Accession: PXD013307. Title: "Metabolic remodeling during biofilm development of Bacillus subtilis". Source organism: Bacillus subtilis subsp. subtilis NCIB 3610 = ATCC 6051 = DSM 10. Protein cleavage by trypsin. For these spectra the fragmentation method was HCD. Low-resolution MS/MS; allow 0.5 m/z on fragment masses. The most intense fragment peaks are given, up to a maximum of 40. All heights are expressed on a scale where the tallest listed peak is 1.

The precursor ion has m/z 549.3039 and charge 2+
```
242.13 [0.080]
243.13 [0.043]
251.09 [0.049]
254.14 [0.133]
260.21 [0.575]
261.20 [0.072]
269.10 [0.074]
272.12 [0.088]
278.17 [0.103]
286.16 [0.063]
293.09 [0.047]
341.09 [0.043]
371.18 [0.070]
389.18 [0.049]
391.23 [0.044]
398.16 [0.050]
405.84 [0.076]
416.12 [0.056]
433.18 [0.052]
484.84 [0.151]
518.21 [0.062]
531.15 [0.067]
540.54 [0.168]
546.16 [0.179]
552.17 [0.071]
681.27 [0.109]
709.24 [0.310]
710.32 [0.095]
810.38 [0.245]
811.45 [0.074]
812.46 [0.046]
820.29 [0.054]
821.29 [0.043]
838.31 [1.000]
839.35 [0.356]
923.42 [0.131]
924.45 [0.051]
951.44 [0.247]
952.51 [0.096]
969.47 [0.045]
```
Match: ERFLYELK
Estimated confidence: confident, 99%
Competing matches: nothing close
Calculated monoisotopic mass: 1096.5917 Da; Explained intensity: 80%; Protein: Teichuronic acid biosynthesis protein TuaF (tuaF, O32269); Residues: 163-170; Measured neutral mass: 1096.593 Da; Order not shown by the fragments: none
Peak labels: 242.13 is y2-18; 260.21 is y2; 269.10 is b2-17; 286.16 is b2; 371.18 is y3-18; 389.18 is y3; 416.12 is b3-17; 433.18 is b3; 484.84 is y7^2; 518.21 is a4; 540.54 is p-18^2; 546.16 is b4; 552.17 is y4; 681.27 is a5; 709.24 is b5; 710.32 is b5 M+1; 810.38 is a6; 820.29 is b6-18; 838.31 is b6; 839.35 is b6 M+1; 923.42 is a7; 951.44 is b7; 952.51 is b7 M+1